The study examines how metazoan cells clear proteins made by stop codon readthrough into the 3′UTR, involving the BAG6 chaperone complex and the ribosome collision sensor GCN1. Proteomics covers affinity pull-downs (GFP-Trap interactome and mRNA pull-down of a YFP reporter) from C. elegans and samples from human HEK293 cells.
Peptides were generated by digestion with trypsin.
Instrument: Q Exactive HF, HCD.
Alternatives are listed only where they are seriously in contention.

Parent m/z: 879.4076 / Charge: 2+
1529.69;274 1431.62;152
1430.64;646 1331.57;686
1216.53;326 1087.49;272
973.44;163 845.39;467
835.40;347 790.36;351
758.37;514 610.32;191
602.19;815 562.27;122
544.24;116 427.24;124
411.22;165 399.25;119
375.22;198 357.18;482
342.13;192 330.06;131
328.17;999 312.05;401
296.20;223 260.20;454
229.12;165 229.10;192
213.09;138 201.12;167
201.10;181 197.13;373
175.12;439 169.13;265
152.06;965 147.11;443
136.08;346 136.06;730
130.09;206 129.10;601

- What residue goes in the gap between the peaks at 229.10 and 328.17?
  Gap of 99.07 observed, consistent with residue mass 99.07 for valine (V).

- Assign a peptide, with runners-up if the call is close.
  {"MPVVDENQSPEEVER": 0.99}

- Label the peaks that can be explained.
  m/z 175.12: y1
m/z 758.37: y6
m/z 845.39: y7
m/z 973.44: y8
m/z 1087.49: y9
m/z 1216.53: y10
m/z 1331.57: y11
m/z 1430.64: y12
m/z 1529.69: y13
m/z 229.10: b2
m/z 328.17: b3
m/z 427.24: b4
m/z 201.10: a2
m/z 296.20: internal-PVV
m/z 411.22: internal-PVVD

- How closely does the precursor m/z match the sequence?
  The mass error is +3.9 ppm, as the calculated m/z is 879.4042.

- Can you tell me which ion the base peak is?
  Peak at m/z 328.17, assigned b3: the first 3 residues (MPV), charge 1+.

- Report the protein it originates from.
  Structural maintenance of chromosomes protein 4 (smc-4, Q20060, Caenorhabditis elegans), residues 1082 to 1096.

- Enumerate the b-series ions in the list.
  b2, b3 and b4.